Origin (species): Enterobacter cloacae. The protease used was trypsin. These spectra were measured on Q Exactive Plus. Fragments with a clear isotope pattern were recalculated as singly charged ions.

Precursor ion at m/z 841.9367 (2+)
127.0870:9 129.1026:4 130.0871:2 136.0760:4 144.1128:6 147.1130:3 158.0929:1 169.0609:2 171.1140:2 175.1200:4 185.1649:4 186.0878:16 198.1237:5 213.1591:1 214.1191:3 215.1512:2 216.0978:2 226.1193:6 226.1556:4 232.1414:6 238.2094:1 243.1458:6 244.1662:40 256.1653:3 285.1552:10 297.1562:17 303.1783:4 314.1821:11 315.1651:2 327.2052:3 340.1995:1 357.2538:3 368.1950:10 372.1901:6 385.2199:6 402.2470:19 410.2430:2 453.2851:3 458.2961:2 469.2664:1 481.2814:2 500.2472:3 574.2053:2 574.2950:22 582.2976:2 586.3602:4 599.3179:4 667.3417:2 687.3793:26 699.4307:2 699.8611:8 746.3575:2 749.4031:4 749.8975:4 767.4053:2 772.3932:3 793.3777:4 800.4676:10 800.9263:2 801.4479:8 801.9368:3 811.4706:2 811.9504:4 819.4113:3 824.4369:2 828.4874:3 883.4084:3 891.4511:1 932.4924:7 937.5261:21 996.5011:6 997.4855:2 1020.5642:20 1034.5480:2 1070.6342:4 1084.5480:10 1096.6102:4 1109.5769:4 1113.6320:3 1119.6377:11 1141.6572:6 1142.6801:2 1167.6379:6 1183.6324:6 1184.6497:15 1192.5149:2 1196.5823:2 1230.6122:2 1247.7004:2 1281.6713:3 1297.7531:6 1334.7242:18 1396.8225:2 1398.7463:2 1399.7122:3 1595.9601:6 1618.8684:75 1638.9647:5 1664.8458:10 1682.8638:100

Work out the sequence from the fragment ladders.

Precursor m/z 841.9367, charge 2+, neutral mass 1681.859 Da.

y ions in order from the C-terminus, measured from water plus a proton (19.018):
y1 175.1200: +156.1022 = R
y2 232.1414: +57.0214 = G
y3 303.1783: +71.0369 = A
y4 402.2470: +99.0687 = V
y6 574.2950: +172.0480 = a gap that may be D + G (this step gives no order)
y7 687.3793: +113.0843 = L/I
y8 800.4676: +113.0883 = L/I
y9 937.5261: +137.0585 = H
y10 1084.5480: +147.0219 = M(+15.99)
y11 1183.6324: +99.0844 = V
Intact peptide (MH+) less the final y ion: 499.23 = a gap (residues unknown)

Stepping through the b ions from the N-terminus, beginning from a proton (1.007):
b2 186.0878: +185.0805 = a gap that may be A + N, or G + Q (this step gives no order)
b3 285.1552: +99.0674 = V
b4 372.1901: +87.0349 = S
b5 500.2472: +128.0571 = Q
b6 599.3179: +99.0707 = V
b7 746.3575: +147.0396 = M(+15.99)
b8 883.4084: +137.0509 = H
b9 996.5011: +113.0927 = L/I
b10 1109.5769: +113.0758 = L/I

These steps get as far as [185.0805 Da]VSQVM[Oxidation]HLL[172.0480 Da]VAGR, leaving the gaps open. Read L as L or I.

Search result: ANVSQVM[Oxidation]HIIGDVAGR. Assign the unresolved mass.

AN accounts for the 185.0805 gap (calc. 185.080).
GD accounts for the 172.0480 gap (calc. 172.048).
The peptide's calculated mass is 1681.857 Da.

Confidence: 99%
Peak identities: a2 158.0929 | b2-NH3 169.0609 | y1 175.1200 | b2 186.0878 | y2 232.1414 | b3 285.1552 | int VSQ-H2O 297.1562 | y3 303.1783 | int VSQ 315.1651 | b4 372.1901 | y4-NH3 385.2199 | y4 402.2470 | y9^2 469.2664 | b5 500.2472 | y6 574.2950 | b6-NH3 582.2976 | b6 599.3179 | y7 687.3793 | y13^2 699.8611 | b7 746.3575 | y14^2 749.4031 | y8 800.4676 | b8-CH4SO 819.4113 | b8 883.4084 | b9-CH4SO 932.4924 | y9 937.5261 | b9 996.5011 | y10-CH4SO 1020.5642 | y10 1084.5480 | b10 1109.5769 | y11-CH4SO 1119.6377 | y11 1183.6324 | y13-CH4SO 1334.7242 | precursor 1682.8638